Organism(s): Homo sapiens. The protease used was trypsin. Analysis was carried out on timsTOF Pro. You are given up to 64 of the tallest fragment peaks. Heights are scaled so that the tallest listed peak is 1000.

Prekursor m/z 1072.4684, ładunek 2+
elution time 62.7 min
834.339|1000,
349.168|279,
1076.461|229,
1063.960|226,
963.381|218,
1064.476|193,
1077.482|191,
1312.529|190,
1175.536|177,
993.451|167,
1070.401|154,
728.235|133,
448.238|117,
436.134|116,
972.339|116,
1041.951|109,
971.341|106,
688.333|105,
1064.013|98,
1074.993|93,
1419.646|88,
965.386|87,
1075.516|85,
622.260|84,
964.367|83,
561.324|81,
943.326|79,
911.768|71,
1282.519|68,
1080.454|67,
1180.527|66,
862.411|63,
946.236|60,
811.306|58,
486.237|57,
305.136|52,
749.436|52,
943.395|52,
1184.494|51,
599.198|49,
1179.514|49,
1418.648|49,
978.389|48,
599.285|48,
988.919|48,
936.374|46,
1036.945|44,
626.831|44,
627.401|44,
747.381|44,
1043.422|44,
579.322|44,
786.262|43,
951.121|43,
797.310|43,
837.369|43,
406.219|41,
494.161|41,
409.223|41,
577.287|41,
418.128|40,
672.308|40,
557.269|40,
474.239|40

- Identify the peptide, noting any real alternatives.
  VSFASTDEQDAMDGELVC[+71.0371]R
Confidence: 0.99
Next best: none found

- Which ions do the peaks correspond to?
  349.168: y2 | 1063.960: precursor-NH3++ | 1064.476: y9 | 993.451: y8 | 448.238: y3 | 561.324: y4 | 1282.519: b12 | 1080.454: b10 | 1180.527: y10 isotope | 862.411: y7 | 1179.514: y10 | 747.381: y6 | 837.369: b8 | 474.239: b5-H2O
Likely also present: C[+71.0371]SC[+71.0371]YEGWVLEPDGESC[+71.0371]R/2 at m/z 1073.46, with 436.134: b3 | 599.198: b4 | 622.260: y5 | 728.235: b5 | 834.339: y7 | 963.381: y8 | 971.341: b7 | 1175.536: y10 | 1312.529: b10 | 1418.648: y12